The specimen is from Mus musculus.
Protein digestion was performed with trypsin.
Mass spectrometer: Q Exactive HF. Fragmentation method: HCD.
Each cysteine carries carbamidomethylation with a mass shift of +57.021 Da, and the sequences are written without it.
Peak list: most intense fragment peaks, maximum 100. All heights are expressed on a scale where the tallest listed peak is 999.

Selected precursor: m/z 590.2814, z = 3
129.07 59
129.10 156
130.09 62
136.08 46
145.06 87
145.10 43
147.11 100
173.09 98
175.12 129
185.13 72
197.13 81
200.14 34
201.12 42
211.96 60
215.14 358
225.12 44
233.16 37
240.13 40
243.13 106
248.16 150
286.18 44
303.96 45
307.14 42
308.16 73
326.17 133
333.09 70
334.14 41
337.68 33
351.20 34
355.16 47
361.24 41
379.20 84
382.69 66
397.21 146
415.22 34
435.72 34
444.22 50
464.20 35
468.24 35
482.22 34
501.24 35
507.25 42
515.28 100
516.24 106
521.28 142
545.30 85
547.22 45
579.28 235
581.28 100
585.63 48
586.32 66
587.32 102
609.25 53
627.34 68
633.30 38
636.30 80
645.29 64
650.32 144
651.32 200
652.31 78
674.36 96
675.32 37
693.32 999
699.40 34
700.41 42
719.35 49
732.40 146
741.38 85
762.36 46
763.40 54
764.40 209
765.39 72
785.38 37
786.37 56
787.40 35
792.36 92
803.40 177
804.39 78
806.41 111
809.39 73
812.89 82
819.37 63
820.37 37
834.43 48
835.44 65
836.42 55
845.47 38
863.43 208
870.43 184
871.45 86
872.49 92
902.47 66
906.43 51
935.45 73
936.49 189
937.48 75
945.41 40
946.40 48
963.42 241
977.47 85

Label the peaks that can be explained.
y1-H2O+ at 129.10; y1-NH3+ at 130.09; b2+ at 145.06; y1+ at 147.11; y2+ at 248.16; int. GDC at 333.09; y3+ at 361.24; b9++ at 482.22; int. SQRE at 501.24; b5+ at 516.24; y4+ at 521.28; y5+ at 636.30; b6+ at 645.29; y6-H2O+ at 675.32; y6+ at 693.32; b7+ at 792.36; y7+ at 806.41; y14++ at 812.89; y8+ at 863.43; b9-H2O+ at 945.41; b9-NH3+ at 946.40; b9+ at 963.42; y9+ at 977.47

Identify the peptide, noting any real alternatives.
GSSQREFNGLGDCLTK
Assignment confidence: 99%

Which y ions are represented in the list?
y1, y2, y3, y4, y5, y6, y7, y8, y9 and y14.

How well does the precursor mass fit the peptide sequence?
The m/z should be 590.2809 in theory, so the error is +0.8 ppm.

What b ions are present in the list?
b2, b5, b6, b7 and b9.